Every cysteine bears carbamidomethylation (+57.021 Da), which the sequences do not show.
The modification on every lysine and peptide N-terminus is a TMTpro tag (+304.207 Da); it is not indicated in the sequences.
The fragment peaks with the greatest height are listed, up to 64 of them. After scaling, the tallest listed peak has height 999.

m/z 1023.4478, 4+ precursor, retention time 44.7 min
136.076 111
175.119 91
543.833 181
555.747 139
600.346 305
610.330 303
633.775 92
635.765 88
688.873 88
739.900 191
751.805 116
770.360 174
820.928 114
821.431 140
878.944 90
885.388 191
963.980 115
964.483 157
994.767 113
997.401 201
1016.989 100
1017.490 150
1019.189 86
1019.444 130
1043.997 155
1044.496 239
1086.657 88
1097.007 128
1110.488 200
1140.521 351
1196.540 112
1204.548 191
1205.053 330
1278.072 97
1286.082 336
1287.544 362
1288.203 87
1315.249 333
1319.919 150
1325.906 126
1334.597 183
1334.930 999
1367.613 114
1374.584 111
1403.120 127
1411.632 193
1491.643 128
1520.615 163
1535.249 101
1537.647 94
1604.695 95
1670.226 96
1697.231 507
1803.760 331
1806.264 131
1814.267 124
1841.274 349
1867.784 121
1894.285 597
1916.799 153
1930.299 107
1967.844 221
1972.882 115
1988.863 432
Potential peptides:
  CQCDELCSYYQSCCTDYTAECKPQVTR (confidence 0.99)
Chemical formula: C155[13C]14H262N42[15N]4O59S6
Calculated monoisotopic mass: 4089.7591 Da
Share of listed intensity explained: 40%
Bonds covered: 16 of 26
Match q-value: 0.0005
Species: Homo sapiens
Measured neutral mass: 4089.762 Da
Fragment ions:
  136.076 imm Y
  175.119 y1
  600.346 y5
  610.330 c2
  688.873 z9²⁺
  770.360 c3
  820.928 z11²⁺
  821.431 z11²⁺ M+1
  885.388 c4
  997.401 b5
  1016.989 y14²⁺
  1017.490 y14²⁺ M+1
  1019.189 p-NH3⁴⁺
  1019.444 p-NH3⁴⁺ M+1
  1097.007 y15²⁺
  1110.488 b6
  1140.521 y16²⁺
  1196.540 z17²⁺
  1204.548 y17²⁺
  1205.053 y17²⁺ M+1
  1278.072 z18²⁺
  1286.082 y18²⁺
  1287.544 c7
  1367.613 y19²⁺
  1374.584 c8
  1403.120 z20²⁺
  1520.615 b9
  1537.647 c9

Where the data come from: Sampled organism(s): Homo sapiens. Sample details: material: aortic valve leaflet; extract: guanidine HCl extract, glycopeptide enriched (HILIC-Z); multiplexed groups: control valve, noncalcified and calcified regions of diseased valve, pooled reference. Proteins were subjected to digestion with trypsin. For these measurements the instrument was Orbitrap Ascend and fragmentation was done by EThcD.